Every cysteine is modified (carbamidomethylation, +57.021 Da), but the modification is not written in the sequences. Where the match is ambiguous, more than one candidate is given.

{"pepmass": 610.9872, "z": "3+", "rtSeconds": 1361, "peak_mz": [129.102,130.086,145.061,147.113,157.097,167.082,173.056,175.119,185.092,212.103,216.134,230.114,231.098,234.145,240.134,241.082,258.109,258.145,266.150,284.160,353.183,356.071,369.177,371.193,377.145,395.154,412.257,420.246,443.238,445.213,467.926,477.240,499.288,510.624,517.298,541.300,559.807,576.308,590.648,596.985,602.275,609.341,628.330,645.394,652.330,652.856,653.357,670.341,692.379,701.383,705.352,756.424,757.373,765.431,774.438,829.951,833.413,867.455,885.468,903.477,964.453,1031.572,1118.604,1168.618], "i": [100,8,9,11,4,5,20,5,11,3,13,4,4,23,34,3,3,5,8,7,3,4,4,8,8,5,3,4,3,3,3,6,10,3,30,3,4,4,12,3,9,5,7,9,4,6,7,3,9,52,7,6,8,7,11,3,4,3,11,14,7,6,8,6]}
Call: [Carbamyl]-EEKPSVSKEEKPSVSK [confident]
Mass error: +1.5 ppm
Intensity explained: 79%
Bond coverage: 14 of 15
Source protein: Band 4.1-like protein 2 (EPB41L2, O43491)
Protein positions: 145-160
Fragment ions: 129.102: y1-H2O; 701.383: y13 2+; 240.134: internal EK-H2O; 517.298: y5; 234.145: y2; 173.056: b1; 903.477: y8; 216.134: y2-H2O; 147.113: y1; 885.468: y8-H2O; 185.092: internal PS; 774.438: y7; 499.288: y5-H2O; 692.379: y13-H2O 2+; 645.394: y6; 145.061: a1; 130.086: y1-NH3; 266.150: internal PSV-H2O; 371.193: internal PSVS; 1118.604: y10; 765.431: y14 2+; 628.330: internal PSVSKE; 653.357: y12 2+ isotope; 284.160: internal PSV; 652.856: y12 2+; 756.424: y7-H2O; 1031.572: y9; 167.082: internal PS-H2O; 609.341: y11 2+; 258.145: internal EK; 559.807: y10 2+; 157.097: internal PS-CO; 420.246: y4; 510.624: y14 3+; 829.951: y15 2+; 412.257: internal KPSV; 467.926: y13 3+; 443.238: y8-H2O 2+

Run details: Sample from Homo sapiens. Experimental condition: clinical group: histologically normal; time: adult; material: retina; extract: basic reversed-phase peptide fractionation; method: basic reversed-phase fractionation, LTQ Orbitrap Elite; fraction: 09. Digestion protease: trypsin. MS2 fragmentation method: HCD.